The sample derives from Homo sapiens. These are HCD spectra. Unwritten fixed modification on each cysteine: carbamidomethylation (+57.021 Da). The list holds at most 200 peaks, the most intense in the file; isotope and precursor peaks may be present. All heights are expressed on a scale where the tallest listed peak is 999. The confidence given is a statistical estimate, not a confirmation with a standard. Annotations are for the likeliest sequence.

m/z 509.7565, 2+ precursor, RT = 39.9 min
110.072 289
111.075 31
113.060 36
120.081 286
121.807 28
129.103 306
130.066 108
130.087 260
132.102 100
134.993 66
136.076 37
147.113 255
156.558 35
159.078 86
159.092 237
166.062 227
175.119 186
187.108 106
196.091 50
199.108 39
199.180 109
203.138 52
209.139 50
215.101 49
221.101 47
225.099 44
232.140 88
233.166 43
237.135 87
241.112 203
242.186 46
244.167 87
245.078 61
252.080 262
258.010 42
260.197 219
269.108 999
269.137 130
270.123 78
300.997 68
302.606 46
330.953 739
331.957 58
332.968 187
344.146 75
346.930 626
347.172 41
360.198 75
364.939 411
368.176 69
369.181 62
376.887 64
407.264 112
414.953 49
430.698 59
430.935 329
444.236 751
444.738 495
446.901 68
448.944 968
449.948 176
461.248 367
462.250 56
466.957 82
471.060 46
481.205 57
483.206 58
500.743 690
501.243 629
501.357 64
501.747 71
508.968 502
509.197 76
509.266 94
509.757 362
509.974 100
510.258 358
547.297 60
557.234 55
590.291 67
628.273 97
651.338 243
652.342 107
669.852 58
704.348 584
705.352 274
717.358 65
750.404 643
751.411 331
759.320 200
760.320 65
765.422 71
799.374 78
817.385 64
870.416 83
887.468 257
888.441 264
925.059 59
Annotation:
147.113,y1 +K
260.197,y2 +L
407.264,y3 +F
651.338,y5 +DE
750.404,y6 +V
887.468,y7 +H
444.236,y7(2+)
269.108,b2 +MH
368.176,b3 +V
483.206,b4 +D
759.320,b6 +EF
129.103,y1-H2O
130.087,y1-NH3
242.186,y2-H2O
241.112,a2
509.757,precursor(2+)
344.146,int. VDE
481.205,int. HVDE
110.072,immonium H
120.081,immonium F
111.075,immonium H+i
444.738,y7(2+)+i
510.258,precursor(2+)+i
652.342,y5+i
751.411,y6+i
760.320,b6+i
Putative peptide: MHVDEFLK (confidence 0.99)
PTMs: none
Formula: C46H71N11O13S
Calculated monoisotopic mass: 1017.4954 Da
Error: +3.0 ppm
Source protein: Sestrin-3 (SESN3, P58005)
Protein positions: 127-134
Species: Homo sapiens
Measured neutral mass: 1017.498 Da
Order not fixed by the main ion series: none